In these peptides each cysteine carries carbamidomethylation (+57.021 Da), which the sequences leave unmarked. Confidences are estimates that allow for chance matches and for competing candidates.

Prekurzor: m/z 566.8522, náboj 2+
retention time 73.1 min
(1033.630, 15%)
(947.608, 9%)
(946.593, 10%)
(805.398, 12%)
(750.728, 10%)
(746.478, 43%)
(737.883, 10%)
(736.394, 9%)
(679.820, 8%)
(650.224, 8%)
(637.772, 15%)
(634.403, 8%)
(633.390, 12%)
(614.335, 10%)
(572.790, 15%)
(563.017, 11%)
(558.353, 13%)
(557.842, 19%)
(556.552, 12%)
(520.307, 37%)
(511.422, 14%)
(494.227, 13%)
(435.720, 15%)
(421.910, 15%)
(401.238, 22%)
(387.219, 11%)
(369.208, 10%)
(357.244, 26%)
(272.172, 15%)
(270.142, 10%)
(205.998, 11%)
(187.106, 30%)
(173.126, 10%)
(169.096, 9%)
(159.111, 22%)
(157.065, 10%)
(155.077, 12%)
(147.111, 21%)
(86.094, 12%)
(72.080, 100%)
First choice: VSSILIYPIK
Estimated probability: 99%
Chemical formula: C55H93N11O14
Theoretical neutral mass: 1131.6903 Da
Error: -0.4 ppm
Explained intensity: 59%
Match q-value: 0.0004
Protein: MOSC domain-containing protein 2 (L484_011558, W9RLB8)
Neutral mass: 1131.690 Da
Residues whose order the peaks leave open: S3-I4, P8-I9
Peak assignments: y1 +K at 147.11, y3 +PI at 357.24, y4 +Y at 520.31, y5 +I at 633.39, y6 +L at 746.48, y8 +SI at 946.59, y9 +S at 1033.63, b2 +VS at 187.11, b4 +SI at 387.22, b2-H2O at 169.10, b4-H2O at 369.21, a2 at 159.11, p-H2O(2+) at 557.84, internal SSIL at 401.24, Imm-V at 72.08, Imm-L/I at 86.09

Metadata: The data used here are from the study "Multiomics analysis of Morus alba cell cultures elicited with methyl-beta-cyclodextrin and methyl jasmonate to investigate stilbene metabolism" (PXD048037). The sample material stems from Morus alba. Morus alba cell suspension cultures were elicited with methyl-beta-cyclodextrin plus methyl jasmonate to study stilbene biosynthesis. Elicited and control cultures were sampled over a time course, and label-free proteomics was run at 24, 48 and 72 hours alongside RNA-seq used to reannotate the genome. Sample conditions: material: suspension culture cells; extract: total protein, phenol extraction, tryptic digest. Proteolysis was carried out with trypsin. MS2 spectra: CID, acquired on 6550 iFunnel Q-TOF LC/MS.